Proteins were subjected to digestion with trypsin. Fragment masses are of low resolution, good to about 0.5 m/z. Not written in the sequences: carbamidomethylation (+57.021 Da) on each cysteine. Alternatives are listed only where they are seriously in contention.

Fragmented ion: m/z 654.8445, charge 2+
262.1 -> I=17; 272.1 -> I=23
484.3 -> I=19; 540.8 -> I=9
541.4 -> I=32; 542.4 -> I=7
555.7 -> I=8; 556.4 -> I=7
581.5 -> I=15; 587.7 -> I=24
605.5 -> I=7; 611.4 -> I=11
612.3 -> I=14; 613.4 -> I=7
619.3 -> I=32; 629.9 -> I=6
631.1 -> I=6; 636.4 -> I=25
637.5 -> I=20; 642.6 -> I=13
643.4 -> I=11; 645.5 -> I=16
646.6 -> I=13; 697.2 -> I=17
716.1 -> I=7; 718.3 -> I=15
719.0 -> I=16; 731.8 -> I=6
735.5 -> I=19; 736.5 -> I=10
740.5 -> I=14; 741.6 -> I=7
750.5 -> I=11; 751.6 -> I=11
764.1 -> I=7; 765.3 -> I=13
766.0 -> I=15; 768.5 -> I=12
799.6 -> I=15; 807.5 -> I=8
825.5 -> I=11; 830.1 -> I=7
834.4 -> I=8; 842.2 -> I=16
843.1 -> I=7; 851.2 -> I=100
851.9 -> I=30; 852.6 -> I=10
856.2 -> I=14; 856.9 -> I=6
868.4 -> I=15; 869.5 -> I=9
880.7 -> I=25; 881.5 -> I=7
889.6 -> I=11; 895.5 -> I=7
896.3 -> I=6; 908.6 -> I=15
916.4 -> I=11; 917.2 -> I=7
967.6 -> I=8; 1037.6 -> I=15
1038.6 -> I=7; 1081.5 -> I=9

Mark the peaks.
541.4 y5+, 272.1 y2+, 484.3 y4+, 697.2 b6+, 1037.6 b10+, 868.4 y8+, 612.3 y6+, 740.5 y7+, 768.5 b7+, 750.5 b7-H2O+, 825.5 b8+, 869.5 y8+ iso1, 540.8 y10++, 807.5 b8-H2O+, 967.6 y9+, 1038.6 b10+ iso1, 741.6 y7+ iso1, 613.4 y6+ iso1, 542.4 y5+ iso1

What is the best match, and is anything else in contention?
EVIVQQAGPDPR (prob. 99%)

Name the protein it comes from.
Uncharacterized protein (CHLRE_16g679900v5, A0A2K3CV53), residues 253 to 264.

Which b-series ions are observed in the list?
b6, b7, b8 and b10.

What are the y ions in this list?
y2, y4, y5, y6, y7, y8, y9 and y10.

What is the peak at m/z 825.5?
The peak at m/z 825.5 comes from b8+, that is, the first 8 residues (EVIVQQAG), charge 1+.